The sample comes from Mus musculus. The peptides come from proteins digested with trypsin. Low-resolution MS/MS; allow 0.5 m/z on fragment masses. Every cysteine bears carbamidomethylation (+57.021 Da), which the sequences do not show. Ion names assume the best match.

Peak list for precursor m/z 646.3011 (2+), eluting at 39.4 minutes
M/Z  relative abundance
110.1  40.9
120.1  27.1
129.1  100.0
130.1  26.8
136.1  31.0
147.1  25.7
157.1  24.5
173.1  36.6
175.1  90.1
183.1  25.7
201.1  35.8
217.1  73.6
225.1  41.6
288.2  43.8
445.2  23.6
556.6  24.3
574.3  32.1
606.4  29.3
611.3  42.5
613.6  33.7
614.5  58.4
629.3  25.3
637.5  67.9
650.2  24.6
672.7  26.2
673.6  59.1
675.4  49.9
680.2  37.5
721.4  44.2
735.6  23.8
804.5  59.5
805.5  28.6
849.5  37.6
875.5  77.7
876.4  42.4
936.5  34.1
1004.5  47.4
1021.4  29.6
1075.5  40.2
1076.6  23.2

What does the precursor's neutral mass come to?
The calculation (m/z − 1.00728) × 2 returns 1290.588 Da.

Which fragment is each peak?
157.1,y1-H2O
175.1,y1
217.1,b2
288.2,b3 or y2
637.5,prec-H2O++
675.4,y5
804.5,y6
805.5,y6 13C
875.5,y7
876.4,y7 13C
1004.5,y8
1075.5,y9
1076.6,y9 13C

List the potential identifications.
TDAEAECNILR
Assignment confidence: confident
Runners-up: none found

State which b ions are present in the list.
b2.